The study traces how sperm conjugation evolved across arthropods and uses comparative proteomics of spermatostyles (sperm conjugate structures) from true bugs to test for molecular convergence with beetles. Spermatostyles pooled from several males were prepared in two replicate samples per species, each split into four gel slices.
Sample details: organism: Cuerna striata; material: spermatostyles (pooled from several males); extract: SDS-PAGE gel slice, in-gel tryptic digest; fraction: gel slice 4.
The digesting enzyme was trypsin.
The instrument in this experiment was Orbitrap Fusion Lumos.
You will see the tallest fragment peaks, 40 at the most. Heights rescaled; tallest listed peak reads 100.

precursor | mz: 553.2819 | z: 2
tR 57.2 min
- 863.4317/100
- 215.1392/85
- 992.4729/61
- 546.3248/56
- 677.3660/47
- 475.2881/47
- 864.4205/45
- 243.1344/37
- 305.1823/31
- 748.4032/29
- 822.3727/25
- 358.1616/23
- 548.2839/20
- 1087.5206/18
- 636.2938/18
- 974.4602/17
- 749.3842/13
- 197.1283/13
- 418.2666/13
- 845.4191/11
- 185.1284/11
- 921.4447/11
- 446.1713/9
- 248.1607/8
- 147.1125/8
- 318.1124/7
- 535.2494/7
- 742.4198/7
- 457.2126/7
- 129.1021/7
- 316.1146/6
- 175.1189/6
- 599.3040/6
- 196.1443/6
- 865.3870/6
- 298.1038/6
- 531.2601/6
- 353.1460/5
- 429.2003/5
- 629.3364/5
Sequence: LEDAMAGLGTK (very high, 99%)
Formula: C46H80N12O17S
Monoisotopic mass: 1104.5485 Da
Matched intensity: 71%
Bond coverage: 10 of 10
Order taken from the database: none
Explained peaks: {"y1-H2O": 129.10, "y1": 147.11, "a2": 215.14, "b2": 243.13, "y2": 248.16, "int(EDA-H2O)": 298.10, "y3": 305.18, "int(EDA)": 316.11, "int(DAM)": 318.11, "b3": 358.16, "y4": 418.27, "b4": 429.20, "y5": 475.29, "y6": 546.32, "y7": 677.37, "y8": 748.40, "y9-H2O": 845.42, "y9": 863.43, "y10-H2O": 974.46, "y10": 992.47}